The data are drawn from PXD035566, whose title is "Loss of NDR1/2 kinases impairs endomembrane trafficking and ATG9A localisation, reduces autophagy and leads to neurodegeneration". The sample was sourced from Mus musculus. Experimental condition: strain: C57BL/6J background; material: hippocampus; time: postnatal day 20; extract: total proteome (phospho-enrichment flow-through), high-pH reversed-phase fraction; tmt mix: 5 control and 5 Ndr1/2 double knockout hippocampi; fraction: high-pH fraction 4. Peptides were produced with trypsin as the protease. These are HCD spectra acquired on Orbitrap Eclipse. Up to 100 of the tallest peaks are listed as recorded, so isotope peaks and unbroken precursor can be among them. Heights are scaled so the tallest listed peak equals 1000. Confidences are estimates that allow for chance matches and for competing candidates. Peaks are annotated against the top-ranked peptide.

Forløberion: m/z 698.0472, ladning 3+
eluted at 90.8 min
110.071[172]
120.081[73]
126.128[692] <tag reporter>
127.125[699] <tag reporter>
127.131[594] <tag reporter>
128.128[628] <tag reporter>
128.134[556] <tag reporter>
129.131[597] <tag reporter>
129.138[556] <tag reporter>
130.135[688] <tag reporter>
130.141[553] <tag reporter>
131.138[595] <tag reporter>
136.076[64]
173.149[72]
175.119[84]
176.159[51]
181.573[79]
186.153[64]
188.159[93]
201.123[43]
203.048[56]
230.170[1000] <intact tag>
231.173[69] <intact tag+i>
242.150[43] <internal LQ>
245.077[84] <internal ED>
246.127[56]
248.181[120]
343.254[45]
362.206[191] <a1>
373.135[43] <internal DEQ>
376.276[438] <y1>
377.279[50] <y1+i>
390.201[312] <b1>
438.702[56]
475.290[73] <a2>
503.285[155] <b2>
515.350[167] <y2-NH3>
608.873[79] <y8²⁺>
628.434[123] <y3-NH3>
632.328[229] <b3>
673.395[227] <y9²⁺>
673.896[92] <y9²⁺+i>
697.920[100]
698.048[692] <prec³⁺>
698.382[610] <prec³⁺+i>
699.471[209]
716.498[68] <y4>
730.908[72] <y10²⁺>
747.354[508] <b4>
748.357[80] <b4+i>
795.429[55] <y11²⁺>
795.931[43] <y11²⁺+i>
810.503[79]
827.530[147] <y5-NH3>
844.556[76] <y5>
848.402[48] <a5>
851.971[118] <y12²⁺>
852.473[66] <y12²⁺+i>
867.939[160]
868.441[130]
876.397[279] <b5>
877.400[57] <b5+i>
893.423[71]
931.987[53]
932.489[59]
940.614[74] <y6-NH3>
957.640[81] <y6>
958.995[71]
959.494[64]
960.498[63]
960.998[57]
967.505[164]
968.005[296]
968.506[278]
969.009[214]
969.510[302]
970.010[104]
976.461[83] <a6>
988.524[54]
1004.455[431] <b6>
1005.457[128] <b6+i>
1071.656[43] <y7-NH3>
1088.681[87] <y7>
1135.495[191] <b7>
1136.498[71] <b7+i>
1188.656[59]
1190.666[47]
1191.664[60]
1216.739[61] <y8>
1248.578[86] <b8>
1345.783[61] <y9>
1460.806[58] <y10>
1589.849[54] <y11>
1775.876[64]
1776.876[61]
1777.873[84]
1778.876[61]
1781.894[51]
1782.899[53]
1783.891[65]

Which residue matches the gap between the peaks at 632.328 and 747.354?
With a residue mass of 115.027, aspartate (D) matches the gap of 115.026.

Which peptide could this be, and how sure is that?
(tmt)-C(cam)LEDEQMLQAIRK(tmt) - 0.99